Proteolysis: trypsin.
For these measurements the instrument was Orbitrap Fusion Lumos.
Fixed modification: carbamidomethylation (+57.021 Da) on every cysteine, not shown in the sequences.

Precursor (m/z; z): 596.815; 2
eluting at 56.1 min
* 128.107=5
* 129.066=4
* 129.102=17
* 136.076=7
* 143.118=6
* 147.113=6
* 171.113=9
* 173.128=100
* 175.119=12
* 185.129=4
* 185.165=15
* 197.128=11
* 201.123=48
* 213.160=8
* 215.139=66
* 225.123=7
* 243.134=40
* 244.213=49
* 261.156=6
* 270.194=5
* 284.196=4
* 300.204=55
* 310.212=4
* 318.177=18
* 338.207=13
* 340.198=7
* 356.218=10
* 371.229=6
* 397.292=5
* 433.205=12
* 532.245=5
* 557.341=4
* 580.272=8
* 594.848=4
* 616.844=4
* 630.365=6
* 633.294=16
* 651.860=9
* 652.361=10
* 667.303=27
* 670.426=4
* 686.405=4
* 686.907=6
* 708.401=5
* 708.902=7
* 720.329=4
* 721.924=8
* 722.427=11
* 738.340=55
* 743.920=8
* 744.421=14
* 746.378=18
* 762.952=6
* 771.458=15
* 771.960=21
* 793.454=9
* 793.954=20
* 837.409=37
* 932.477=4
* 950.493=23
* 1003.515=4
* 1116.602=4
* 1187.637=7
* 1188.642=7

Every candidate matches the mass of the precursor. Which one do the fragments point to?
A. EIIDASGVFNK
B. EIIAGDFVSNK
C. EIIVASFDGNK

(C)
Compare the matched b and y ions: 7 for A, 8 for B and 12 for C.

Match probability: 99%
Peaks accounted for: 147.113 (y1 +K); 261.156 (y2 +N); 318.177 (y3 +G); 433.205 (y4 +D); 580.272 (y5 +F); 667.303 (y6 +S); 738.340 (y7 +A); 837.409 (y8 +V); 950.493 (y9 +I); 243.134 (b2 +EI); 356.218 (b3 +I); 932.477 (b9); 129.102 (y1-H2O); 720.329 (y7-H2O); 225.123 (b2-H2O); 338.207 (b3-H2O); 215.139 (a2); 284.196 (int(IVA)); 371.229 (int(IVAS))